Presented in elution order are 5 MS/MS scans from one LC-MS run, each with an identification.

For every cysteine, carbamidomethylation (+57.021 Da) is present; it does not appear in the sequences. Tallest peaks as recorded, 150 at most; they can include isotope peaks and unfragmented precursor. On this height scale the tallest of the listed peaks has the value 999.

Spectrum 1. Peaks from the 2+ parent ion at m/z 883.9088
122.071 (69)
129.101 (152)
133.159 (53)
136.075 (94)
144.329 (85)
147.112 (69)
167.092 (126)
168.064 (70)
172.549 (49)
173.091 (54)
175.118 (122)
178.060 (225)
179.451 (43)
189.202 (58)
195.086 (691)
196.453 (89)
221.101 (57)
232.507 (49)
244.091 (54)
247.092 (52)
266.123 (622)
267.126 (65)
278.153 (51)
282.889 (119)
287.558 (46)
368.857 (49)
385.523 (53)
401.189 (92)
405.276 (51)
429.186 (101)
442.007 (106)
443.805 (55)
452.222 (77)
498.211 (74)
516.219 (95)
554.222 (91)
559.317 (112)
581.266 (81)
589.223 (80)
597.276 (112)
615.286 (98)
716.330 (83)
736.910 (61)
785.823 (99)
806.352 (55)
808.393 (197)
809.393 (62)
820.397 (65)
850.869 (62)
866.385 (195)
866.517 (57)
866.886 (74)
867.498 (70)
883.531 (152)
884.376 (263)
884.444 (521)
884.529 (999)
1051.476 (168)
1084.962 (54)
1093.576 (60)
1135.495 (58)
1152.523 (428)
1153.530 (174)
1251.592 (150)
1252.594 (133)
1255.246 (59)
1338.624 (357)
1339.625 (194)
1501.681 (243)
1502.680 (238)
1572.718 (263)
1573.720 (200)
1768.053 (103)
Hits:
1. GHAYSVTGADQVEYGGR (99%)
Intensity explained: 52%; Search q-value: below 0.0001; Protein match: Calpain-2 catalytic subunit (LOC115597147, A0A671YMV5); Protein's organism: Sparus aurata; Neutral mass: 1765.803 Da
Ion assignments: 136.08 Imm-Y | 167.09 a(2) | 175.12 y(1) | 195.09 b(2) | 244.09 DQ internal | 266.12 b(3) | 267.13 b(3) isotope | 401.19 a(4) | 429.19 b(4) | 452.22 y(4) | 498.21 b(5)-H2O | 516.22 b(5) | 581.27 y(5) | 597.28 b(6)-H2O | 615.29 b(6) | 716.33 b(7) | 808.39 y(7) | 809.39 y(7) isotope | 1051.48 y(10) | 1135.50 y(11)-NH3 | 1152.52 y(11) | 1153.53 y(11) isotope | 1251.59 y(12) | 1252.59 y(12) isotope | 1338.62 y(13) | 1339.63 y(13) isotope | 1501.68 y(14) | 1502.68 y(14) isotope | 1572.72 y(15) | 1573.72 y(15) isotope

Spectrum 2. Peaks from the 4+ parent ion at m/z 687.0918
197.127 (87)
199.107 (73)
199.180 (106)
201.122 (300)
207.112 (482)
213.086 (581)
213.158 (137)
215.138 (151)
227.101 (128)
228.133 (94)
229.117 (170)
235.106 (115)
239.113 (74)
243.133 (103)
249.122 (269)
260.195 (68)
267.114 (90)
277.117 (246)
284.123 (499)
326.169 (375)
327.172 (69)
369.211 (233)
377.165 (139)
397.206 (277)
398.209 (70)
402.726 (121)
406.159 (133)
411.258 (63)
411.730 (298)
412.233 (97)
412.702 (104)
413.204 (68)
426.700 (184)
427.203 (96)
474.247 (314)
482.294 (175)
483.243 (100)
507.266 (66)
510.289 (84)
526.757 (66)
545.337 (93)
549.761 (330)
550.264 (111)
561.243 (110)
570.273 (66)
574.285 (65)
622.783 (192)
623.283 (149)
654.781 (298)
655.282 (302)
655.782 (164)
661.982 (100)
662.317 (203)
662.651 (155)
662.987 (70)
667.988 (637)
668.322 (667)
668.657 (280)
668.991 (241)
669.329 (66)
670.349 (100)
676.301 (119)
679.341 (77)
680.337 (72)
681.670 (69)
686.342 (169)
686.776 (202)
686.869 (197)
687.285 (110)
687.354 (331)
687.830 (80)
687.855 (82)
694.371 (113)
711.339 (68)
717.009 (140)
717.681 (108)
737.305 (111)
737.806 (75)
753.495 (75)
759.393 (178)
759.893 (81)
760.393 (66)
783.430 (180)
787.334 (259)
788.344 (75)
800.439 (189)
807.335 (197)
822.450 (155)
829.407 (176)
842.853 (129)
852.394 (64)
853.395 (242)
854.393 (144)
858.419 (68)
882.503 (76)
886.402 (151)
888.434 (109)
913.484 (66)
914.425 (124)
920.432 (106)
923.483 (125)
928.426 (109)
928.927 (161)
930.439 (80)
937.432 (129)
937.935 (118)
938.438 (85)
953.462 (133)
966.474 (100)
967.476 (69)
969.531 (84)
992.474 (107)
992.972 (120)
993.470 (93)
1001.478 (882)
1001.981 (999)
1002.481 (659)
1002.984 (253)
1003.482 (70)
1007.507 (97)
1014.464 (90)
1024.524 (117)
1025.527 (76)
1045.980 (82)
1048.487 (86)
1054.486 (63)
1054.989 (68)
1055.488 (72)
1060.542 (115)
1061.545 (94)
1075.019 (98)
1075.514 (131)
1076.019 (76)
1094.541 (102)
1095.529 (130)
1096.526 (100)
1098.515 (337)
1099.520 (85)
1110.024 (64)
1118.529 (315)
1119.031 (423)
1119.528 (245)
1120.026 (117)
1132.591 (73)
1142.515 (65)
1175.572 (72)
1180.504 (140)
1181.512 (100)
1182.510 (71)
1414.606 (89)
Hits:
1. APDLISFPEEEPRETPDDRPGIHK (90%)
Intensity explained: 40%; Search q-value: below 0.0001; Protein match: DENN domain containing 4C (DENND4C, A0A671YX40); Protein's organism: Sparus aurata; Neutral mass: 2744.338 Da
Ion assignments: 284.12 b(3) | 326.17 PDL internal | 327.17 PDL internal isotope | 369.21 a(4) | 397.21 b(4) | 398.21 b(4) isotope | 402.73 y(7)-H2O 2+ | 411.73 y(7) 2+ | 412.23 y(7) 2+ isotope | 474.25 y(12) 3+ | 482.29 a(5) | 510.29 b(5) | 667.99 y(17) 3+ | 668.32 y(17) 3+ isotope | 668.66 y(17) 3+ 2nd isotope | 668.99 y(17) 3+ 3rd isotope | 669.33 y(23) 4+ | 717.01 y(18) 3+ | 759.39 y(13) 2+ | 759.89 y(13) 2+ isotope | 760.39 y(13) 2+ 2nd isotope | 822.45 y(7) | 888.43 y(15) 2+ | 992.47 y(17)-H2O 2+ | 992.97 y(17)-H2O 2+ isotope | 993.47 y(17)-H2O 2+ 2nd isotope | 1001.48 y(17) 2+ | 1001.98 y(17) 2+ isotope | 1002.48 y(17) 2+ 2nd isotope | 1002.98 y(17) 2+ 3rd isotope | 1075.02 y(18) 2+ | 1075.51 y(18) 2+ isotope | 1076.02 y(18) 2+ 2nd isotope | 1110.02 y(19)-NH3 2+ | 1118.53 y(19) 2+ | 1119.03 y(19) 2+ isotope | 1119.53 y(19) 2+ 2nd isotope | 1120.03 y(19) 2+ 3rd isotope

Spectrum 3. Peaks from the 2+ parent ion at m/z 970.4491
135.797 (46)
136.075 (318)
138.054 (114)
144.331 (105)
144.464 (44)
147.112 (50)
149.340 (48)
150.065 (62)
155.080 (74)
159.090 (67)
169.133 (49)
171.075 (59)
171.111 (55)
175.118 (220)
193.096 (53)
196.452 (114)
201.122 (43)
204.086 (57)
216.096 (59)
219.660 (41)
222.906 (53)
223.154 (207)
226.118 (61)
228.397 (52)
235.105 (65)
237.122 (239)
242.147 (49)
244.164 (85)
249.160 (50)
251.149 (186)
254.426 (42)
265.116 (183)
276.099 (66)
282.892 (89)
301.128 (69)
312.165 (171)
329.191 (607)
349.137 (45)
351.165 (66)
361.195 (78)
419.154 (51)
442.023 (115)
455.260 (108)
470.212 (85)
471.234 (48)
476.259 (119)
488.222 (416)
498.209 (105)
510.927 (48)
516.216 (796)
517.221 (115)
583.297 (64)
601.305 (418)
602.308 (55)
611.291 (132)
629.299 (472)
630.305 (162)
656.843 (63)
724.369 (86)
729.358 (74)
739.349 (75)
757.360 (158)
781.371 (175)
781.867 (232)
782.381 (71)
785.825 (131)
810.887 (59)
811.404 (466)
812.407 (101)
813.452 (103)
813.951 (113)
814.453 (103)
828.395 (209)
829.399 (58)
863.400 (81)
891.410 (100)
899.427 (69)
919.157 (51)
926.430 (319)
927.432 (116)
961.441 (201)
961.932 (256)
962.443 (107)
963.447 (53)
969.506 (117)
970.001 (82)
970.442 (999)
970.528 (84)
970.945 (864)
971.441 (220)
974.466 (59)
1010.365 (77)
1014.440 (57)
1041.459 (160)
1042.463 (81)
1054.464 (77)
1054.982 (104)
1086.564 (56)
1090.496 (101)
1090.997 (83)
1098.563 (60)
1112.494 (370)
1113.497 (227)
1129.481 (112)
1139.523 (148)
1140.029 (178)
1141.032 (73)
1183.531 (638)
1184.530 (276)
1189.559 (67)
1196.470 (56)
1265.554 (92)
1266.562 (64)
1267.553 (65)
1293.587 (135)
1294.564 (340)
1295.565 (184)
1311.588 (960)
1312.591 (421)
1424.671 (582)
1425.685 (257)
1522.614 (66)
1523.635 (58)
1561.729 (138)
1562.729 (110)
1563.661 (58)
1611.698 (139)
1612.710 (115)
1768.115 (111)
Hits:
1. GTGYHIQAADDSTFFPGR (99%)
Intensity explained: 71%; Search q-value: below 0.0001; Protein match: Elongation factor 1-beta (FARSB, A0A671XBF5); Protein's organism: Sparus aurata; Neutral mass: 1938.884 Da
Ion assignments: 136.08 Imm-Y | 155.08 PG internal | 175.12 y(1) | 216.10 b(3) | 223.15 HI-CO internal | 242.15 IQ internal | 251.15 HI internal | 301.13 YH internal | 312.17 y(3)-NH3 | 329.19 y(3) | 471.23 GYHI internal | 476.26 y(4) | 488.22 a(5) | 498.21 b(5)-H2O | 516.22 b(5) | 517.22 b(5) isotope | 601.31 a(6) | 602.31 a(6) isotope | 611.29 b(6)-H2O | 629.30 b(6) | 630.31 b(6) isotope | 724.37 y(6) | 729.36 a(7) | 739.35 b(7)-H2O | 757.36 b(7) | 781.37 y(14) 2+ | 781.87 y(14) 2+ isotope | 811.40 y(7) | 812.41 y(7) isotope | 828.40 b(8) | 829.40 b(8) isotope | 891.41 y(16) 2+ | 899.43 b(9) | 926.43 y(8) | 927.43 y(8) isotope | 961.44 parent-H2O 2+ | 970.44 parent 2+ | 970.95 parent 2+ isotope | 971.44 parent 2+ 2nd isotope | 1041.46 y(9) | 1042.46 y(9) isotope | 1112.49 y(10) | 1113.50 y(10) isotope | 1129.48 b(11) | 1183.53 y(11) | 1184.53 y(11) isotope | 1293.59 y(12)-H2O | 1294.56 y(12)-NH3 | 1295.57 y(12)-NH3 isotope | 1311.59 y(12) | 1312.59 y(12) isotope | 1424.67 y(13) | 1425.69 y(13) isotope | 1561.73 y(14) | 1562.73 y(14) isotope | 1611.70 b(15) | 1612.71 b(15) isotope

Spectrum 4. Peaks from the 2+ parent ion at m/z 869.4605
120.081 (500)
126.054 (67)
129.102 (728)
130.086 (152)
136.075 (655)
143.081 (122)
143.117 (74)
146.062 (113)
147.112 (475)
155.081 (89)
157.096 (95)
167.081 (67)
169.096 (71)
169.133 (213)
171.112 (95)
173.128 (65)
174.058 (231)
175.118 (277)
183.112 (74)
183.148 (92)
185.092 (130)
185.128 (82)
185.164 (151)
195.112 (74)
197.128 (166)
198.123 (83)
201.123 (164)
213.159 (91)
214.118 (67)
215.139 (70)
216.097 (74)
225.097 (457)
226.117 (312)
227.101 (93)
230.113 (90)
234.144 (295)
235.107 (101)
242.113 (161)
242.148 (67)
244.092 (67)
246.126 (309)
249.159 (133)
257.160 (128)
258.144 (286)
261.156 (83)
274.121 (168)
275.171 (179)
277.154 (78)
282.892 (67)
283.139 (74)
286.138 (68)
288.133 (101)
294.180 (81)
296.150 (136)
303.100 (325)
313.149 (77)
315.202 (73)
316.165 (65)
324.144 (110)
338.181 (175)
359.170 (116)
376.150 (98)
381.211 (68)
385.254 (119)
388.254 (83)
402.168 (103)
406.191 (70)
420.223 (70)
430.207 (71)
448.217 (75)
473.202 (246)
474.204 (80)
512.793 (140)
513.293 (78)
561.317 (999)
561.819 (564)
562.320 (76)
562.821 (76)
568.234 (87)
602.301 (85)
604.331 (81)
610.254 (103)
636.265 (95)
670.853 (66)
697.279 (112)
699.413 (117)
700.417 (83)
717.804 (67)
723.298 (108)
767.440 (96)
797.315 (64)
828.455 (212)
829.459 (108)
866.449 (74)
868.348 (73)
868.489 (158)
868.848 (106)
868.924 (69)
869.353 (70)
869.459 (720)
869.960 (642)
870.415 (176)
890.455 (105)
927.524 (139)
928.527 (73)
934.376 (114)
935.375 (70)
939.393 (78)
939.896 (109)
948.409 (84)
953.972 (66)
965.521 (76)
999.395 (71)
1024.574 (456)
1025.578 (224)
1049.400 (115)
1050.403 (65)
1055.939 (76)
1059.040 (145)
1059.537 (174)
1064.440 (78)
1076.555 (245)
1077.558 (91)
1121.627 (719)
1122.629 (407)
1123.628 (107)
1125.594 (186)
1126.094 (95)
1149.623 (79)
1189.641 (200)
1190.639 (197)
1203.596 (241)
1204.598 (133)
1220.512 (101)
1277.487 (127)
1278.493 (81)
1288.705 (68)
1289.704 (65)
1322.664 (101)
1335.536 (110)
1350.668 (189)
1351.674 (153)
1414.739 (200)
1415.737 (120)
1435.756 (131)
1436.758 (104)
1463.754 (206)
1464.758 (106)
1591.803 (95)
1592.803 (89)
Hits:
1. LVADAVRDEYAFLQK (90%)
Intensity explained: 28%; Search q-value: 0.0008; Protein match: Dynamin-1-like protein (DNM1L, A0A671VEB2); Protein's organism: Sparus aurata; Neutral mass: 1736.906 Da
Ion assignments: 120.08 Imm-F | 129.10 y(1)-H2O | 130.09 y(1)-NH3 | 136.08 Imm-Y | 147.11 y(1) | 185.16 a(2) | 213.16 b(2) | 257.16 y(2)-H2O | 258.14 y(2)-NH3 | 275.17 y(2) | 286.14 VAD internal | 381.21 b(4)-H2O | 388.25 y(3) | 602.30 b(11) 2+ | 869.46 parent 2+ | 869.96 parent 2+ isotope | 1203.60 b(11) | 1204.60 b(11) isotope | 1322.66 y(11)-NH3 | 1350.67 b(12) | 1351.67 b(12) isotope | 1435.76 a(13) | 1436.76 a(13) isotope | 1463.75 b(13) | 1464.76 b(13) isotope | 1591.80 b(14) | 1592.80 b(14) isotope

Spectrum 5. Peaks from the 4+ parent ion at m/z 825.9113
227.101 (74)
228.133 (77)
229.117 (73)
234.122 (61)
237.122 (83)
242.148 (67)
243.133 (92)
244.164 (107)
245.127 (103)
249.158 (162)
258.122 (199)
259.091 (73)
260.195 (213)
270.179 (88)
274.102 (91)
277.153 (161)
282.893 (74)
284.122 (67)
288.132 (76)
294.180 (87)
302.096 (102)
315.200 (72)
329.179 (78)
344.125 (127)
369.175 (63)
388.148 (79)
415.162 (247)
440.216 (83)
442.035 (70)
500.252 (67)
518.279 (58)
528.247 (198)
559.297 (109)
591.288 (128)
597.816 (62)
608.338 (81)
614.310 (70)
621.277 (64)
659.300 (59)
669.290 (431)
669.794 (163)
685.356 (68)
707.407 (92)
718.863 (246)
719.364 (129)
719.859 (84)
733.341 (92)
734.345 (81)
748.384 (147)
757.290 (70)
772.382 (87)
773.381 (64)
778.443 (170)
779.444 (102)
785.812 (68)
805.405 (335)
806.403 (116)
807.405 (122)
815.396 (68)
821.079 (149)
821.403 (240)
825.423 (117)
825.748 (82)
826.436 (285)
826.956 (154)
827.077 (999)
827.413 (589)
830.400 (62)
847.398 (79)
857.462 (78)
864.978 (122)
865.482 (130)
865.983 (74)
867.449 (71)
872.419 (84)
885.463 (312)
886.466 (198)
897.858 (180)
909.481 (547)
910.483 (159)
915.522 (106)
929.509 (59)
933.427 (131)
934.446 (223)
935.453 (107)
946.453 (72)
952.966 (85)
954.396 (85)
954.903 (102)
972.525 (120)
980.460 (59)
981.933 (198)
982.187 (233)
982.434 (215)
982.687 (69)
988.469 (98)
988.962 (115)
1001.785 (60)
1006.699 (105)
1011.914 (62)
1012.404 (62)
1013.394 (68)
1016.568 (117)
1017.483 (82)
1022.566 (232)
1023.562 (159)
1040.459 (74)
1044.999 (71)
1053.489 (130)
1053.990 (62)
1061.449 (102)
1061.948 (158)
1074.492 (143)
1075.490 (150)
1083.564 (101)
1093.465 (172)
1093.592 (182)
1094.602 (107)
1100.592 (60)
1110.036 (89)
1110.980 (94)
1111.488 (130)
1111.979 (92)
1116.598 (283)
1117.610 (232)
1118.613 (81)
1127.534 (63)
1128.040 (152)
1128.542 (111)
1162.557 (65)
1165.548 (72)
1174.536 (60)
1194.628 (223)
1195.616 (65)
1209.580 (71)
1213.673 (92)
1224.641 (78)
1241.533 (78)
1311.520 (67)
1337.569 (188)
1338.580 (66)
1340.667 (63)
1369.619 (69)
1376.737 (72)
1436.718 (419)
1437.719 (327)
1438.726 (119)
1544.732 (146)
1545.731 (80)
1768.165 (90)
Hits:
1. VKGDVDASLPTIEGDMKGPEVDIEGPEFDIK (90%)
Intensity explained: 16%; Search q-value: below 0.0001; Protein match: AHNAK nucleoprotein (AHNAK, A0A671VWS5); Protein's organism: Sparus aurata; Neutral mass: 3299.616 Da
Ion assignments: 260.20 y(2) | 614.31 b(6) | 748.38 y(6) | 772.38 b(8) | 773.38 b(8) isotope | 805.41 y(7) | 806.40 y(7) isotope | 821.40 parent-H2O 4+ | 867.45 b(9)-H2O | 885.46 b(9) | 886.47 b(9) isotope | 934.45 y(8) | 935.45 y(8) isotope | 988.47 y(18) 2+ | 988.96 y(18) 2+ isotope | 1083.56 b(11) | 1127.53 b(22) 2+ | 1128.04 b(22) 2+ isotope | 1128.54 b(22) 2+ 2nd isotope | 1162.56 y(10) | 1544.73 y(14) | 1545.73 y(14) isotope

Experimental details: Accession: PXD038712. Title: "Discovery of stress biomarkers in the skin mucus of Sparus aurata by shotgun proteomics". This sample is of Sparus aurata origin. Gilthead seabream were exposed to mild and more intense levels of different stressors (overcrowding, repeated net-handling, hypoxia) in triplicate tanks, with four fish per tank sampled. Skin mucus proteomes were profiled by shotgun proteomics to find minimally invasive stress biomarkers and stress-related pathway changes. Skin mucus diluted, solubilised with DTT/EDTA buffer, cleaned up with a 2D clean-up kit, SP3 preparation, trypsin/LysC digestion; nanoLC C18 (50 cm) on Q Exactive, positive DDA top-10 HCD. Sample conditions: material: skin mucus; treatment: hypoxia. Protease: trypsin. The data come from Q Exactive.